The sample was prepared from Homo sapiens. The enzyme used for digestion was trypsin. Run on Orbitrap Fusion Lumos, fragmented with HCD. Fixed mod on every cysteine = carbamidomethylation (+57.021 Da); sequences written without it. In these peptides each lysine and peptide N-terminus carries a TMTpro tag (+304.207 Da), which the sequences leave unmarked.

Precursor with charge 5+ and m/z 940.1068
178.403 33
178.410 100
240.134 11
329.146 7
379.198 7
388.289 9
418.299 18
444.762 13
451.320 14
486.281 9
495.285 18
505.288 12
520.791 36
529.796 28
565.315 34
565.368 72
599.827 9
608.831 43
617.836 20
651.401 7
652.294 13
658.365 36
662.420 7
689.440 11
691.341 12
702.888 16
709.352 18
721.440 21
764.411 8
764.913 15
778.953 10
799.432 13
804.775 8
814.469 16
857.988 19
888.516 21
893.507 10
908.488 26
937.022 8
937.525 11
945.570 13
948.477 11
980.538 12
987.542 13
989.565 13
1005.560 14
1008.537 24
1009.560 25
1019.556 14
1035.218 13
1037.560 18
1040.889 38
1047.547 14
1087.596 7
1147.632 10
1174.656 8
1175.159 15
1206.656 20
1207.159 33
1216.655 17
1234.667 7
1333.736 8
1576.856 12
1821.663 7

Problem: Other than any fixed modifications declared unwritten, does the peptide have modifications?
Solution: Yes, this peptide has oxidation on M38.

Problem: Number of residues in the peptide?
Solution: 39 residues long.

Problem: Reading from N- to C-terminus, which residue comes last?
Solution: K, that is, lysine.

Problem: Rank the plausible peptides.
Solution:
* IFPPETSASVAATPPPSTASAPAAVNSSASADKPLSNM[Oxidation]K (prob. 0.99)

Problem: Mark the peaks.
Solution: 240.134: internal-APA | 379.198: internal-PPPS | 418.299: b1+ | 451.320: y1+ | 505.288: y6++ | 565.368: b2+ | 662.420: b3+ | 689.440: y7-CH4SO++ | 721.440: y7++ | 778.953: y8++ | 799.432: y4+ | 804.775: y18+++ | 814.469: y9++ | 857.988: y10++ | 888.516: b5+ | 893.507: y11++ | 937.022: y12++ | 937.525: y12++ 13C | 945.570: y6-CH4SO+ | 980.538: y13++ | 989.565: b6+ | 1005.560: y14-CH4SO++ | 1008.537: y25+++ | 1009.560: y6+ | 1037.560: y14++ | 1040.889: y26+++ | 1147.632: b8+ | 1174.656: y18-CH4SO++ | 1175.159: y18-CH4SO++ 13C | 1206.656: y18++ | 1207.159: y18++ 13C | 1216.655: b9-H2O+ | 1234.667: b9+ | 1333.736: b10+ | 1576.856: b13+

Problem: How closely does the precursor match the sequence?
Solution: The theoretical m/z is 940.1050, which gives an error of +1.9 ppm.